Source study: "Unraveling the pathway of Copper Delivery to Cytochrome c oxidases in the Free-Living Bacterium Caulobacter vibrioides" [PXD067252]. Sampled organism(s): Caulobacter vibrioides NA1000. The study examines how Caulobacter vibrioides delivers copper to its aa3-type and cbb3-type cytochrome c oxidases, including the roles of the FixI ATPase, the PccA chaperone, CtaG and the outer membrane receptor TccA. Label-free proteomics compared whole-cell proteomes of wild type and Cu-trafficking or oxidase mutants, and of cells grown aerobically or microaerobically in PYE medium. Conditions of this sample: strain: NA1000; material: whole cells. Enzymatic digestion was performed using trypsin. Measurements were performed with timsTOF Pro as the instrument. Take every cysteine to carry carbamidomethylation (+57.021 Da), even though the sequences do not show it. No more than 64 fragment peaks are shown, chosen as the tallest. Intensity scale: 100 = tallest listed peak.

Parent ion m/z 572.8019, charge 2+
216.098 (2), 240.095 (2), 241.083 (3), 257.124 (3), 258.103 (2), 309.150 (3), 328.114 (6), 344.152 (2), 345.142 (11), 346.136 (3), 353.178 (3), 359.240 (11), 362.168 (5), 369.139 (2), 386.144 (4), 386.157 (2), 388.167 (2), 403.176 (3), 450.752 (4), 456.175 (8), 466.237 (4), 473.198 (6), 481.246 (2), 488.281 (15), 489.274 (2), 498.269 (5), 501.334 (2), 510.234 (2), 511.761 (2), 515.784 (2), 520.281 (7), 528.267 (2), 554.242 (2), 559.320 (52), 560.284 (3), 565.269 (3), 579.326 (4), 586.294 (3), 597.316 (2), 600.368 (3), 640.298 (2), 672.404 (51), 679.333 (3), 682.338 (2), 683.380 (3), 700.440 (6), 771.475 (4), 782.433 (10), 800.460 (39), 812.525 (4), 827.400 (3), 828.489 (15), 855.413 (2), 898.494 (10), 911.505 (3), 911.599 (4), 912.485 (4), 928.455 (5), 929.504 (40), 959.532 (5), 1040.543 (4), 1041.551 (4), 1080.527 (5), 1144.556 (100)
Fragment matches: 359.240 y3; 488.281 y4; 559.320 y5; 672.404 y6; 800.460 y7; 929.504 y8; 216.098 b2; 345.142 b3; 473.198 b4; 911.505 y8-H2O; 912.485 y8-NH3; 1040.543 y9-NH3; 520.281 y9-H2O(2+); 328.114 b3-NH3; 456.175 b4-NH3; 640.298 b6-NH3; 1041.551 y9-NH3+i
Proposed peptide: SQEQLAELAR
Confidence in the match: high
Mods: none; Error: +0.7 ppm; Explained intensity: 50%; Cleavages seen: 6 of 9; Source protein: Non-motile and phage-resistance protein (pleC, P37894); Protein positions: 576-585; Precursor neutral mass: 1143.589 Da
Another precursor seems to contribute: NAMGAQAVALAK/2 at m/z 572.81, with 700.440 y7; 771.475 y8; 828.489 y9; 959.532 y10